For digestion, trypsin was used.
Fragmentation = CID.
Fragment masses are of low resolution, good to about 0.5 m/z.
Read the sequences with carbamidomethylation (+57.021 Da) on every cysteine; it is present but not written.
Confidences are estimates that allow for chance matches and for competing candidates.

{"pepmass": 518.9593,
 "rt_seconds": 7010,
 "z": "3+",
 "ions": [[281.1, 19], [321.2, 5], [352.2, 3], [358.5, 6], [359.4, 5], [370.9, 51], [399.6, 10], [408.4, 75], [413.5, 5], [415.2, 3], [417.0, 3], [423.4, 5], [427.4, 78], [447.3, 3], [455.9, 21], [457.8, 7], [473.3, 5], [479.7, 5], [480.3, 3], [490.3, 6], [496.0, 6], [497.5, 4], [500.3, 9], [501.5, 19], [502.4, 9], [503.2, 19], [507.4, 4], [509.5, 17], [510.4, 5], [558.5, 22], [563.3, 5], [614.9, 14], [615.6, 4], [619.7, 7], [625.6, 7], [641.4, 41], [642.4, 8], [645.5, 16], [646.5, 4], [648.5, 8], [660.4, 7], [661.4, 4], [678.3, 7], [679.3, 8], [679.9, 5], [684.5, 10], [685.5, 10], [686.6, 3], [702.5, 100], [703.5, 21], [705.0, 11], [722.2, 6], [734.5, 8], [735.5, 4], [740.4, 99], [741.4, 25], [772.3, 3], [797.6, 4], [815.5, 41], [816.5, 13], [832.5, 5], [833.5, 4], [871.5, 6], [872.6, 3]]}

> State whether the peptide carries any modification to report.
No.

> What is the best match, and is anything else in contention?
HLFDQVIGNTGLLK (prob. 99%)

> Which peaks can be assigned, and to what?
370.9 is b6 2+, 408.4 is y8 2+, 427.4 is b7 2+, 455.9 is b8 2+, 563.3 is b10 2+, 641.4 is b5, 642.4 is b5 M+1, 645.5 is y6, 646.5 is y6 M+1, 648.5 is b12 2+, 684.5 is y7-H2O, 702.5 is y7, 703.5 is y7 M+1, 705.0 is b13 2+, 740.4 is b6, 741.4 is b6 M+1, 797.6 is y8-H2O, 815.5 is y8, 816.5 is y8 M+1